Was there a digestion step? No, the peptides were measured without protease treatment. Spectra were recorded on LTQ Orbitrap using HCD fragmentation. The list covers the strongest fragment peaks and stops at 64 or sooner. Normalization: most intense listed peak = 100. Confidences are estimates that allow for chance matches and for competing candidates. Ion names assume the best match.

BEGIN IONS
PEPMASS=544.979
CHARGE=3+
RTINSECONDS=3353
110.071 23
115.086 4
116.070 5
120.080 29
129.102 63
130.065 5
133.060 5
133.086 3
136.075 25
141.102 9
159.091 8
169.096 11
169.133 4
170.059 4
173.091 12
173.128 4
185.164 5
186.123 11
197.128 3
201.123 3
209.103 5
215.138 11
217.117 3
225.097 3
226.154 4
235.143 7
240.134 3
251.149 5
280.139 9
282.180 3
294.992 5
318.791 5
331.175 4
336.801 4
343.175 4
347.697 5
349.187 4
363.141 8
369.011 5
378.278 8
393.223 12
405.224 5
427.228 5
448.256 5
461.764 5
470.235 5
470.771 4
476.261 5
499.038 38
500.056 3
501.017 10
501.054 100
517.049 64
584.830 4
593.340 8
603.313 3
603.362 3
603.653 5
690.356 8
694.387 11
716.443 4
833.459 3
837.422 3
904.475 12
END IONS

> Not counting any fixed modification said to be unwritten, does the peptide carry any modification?
Negative.

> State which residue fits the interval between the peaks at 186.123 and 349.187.
The residue matching the gap of 163.064 is tyrosine (Y), residue mass 163.063.

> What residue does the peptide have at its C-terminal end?
The residue is asparagine (N).

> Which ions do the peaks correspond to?
mz,ion
136.075,imm. Y
110.071,imm. H
186.123,b2
169.096,b2-NH3
694.387,b13(2+)
593.340,y11(2+)
448.256,b4
470.235,y4
133.060,y1
331.175,b3-H2O
349.187,b3
584.830,y11-NH3(2+)
833.459,y7

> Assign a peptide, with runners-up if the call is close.
GKYVPAIAHLIHSLN
Est. probability: 99%

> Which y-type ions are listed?
y1, y4, y7 and y11.

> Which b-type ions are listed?
b2, b3, b4 and b13.